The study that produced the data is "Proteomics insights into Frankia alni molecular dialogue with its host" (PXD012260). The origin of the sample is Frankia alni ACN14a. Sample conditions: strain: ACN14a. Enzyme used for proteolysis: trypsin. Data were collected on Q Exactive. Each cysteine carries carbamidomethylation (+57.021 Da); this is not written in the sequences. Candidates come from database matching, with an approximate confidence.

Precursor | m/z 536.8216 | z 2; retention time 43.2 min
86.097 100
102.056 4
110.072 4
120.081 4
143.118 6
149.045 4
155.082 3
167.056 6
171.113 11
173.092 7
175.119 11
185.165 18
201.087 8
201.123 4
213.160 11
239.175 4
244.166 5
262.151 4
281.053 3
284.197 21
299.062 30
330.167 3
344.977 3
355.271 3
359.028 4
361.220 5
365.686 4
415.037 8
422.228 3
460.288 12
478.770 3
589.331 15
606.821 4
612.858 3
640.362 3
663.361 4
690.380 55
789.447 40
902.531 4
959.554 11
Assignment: LGIVTEVVSR - 99%
Formula: C47H85N13O15 | Calculated mass: 1071.6288 Da | Precursor mass error: -0.2 ppm | Bonds covered: 9 of 9 | Source protein: Enoyl-CoA hydratase/isomerase (FRAAL3397, Q0RKB7) | Species: Frankia alni | Neutral mass: 1071.629 Da | Stretches of unproven order: none
Annotated peaks: immonium L/I (86.097); y6+ (690.380); y7+ (789.447); b3+ (284.197); int. IV-CO (185.165); y5+ (589.331); y4+ (460.288); y9+ (959.554); b2+ (171.113); y1+ (175.119); int. IV (213.160); a2+ (143.118); y3+ (361.220); y2+ (262.151); int. VT (201.123); y8+ (902.531); immonium E (102.056); int. VTE (330.167)